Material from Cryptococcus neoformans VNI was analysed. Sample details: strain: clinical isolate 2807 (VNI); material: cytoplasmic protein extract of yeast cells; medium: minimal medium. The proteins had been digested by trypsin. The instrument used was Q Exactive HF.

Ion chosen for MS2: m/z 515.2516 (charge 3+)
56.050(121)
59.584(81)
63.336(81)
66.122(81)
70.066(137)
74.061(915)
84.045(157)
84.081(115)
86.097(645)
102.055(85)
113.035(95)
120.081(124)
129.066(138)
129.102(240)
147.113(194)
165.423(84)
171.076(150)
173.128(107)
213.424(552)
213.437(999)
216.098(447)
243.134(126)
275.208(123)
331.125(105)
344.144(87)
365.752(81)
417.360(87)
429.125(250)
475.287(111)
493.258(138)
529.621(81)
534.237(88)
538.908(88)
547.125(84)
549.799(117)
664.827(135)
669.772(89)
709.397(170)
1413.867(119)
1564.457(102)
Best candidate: TNDDIEFPHAEKK
Certainty: 99%
Modifications: none
Elemental formula: C67H102N18O24
Calculated mass: 1542.7314 Da
Precursor error: +1.0 ppm
Share of listed intensity explained: 57%
Cleavages seen: 8 of 12
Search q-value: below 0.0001
Species: Cryptococcus neoformans
Peak labels: y1^2 = 74.061 | L/I immonium = 86.097 | b2 = 216.098 | b4-17 = 429.125 | y1-18 = 129.102 | y1 = 147.113 | y6 = 709.397 | E-18 immonium = 84.045 | y8^2 = 493.258 | P immonium = 70.066 | y11^2 = 664.827 | IE internal = 243.134 | F immonium = 120.081 | y2 = 275.208 | y9^2 = 549.799 | K-17 immonium = 84.081 | y4 = 475.287 | b3 = 331.125 | DDI internal = 344.144 | E immonium = 102.055